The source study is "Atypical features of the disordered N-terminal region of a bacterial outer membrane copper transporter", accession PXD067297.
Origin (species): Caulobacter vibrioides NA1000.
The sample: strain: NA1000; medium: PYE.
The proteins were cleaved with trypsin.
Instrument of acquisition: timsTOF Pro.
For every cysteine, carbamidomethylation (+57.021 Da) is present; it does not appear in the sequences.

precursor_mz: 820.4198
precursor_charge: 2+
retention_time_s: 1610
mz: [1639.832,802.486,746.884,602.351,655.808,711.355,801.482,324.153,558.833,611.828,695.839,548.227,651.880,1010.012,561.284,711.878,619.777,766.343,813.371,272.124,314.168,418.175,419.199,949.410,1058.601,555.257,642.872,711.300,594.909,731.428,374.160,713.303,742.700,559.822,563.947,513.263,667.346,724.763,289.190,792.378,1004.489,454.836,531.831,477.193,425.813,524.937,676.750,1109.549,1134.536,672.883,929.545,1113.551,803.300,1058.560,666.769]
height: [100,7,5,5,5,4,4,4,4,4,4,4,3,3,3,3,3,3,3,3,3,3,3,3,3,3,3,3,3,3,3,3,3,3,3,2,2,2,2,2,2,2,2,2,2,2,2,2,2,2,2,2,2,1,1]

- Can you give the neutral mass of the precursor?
  Result 1638.825 Da; calc: (m/z − 1.00728) × 2.

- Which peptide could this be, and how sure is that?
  {"FAAEYEQAKAELAAK": 0.99}

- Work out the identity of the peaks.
  precursor	1639.832
y14(2+)	746.884
y6	602.351
y13(2+)	711.355
y8	801.482
b11(2+)	619.777
b4	419.199
y10	1058.601
b10(2+)	555.257
b6	711.300
y12-17(2+)	667.346
y3	289.190
y9	929.545

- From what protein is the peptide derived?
  Nitropropane dioxygenase/trans-enoyl-CoA reductase family protein (CCNA_02457, A0A0H3CC55), residues 307 to 321.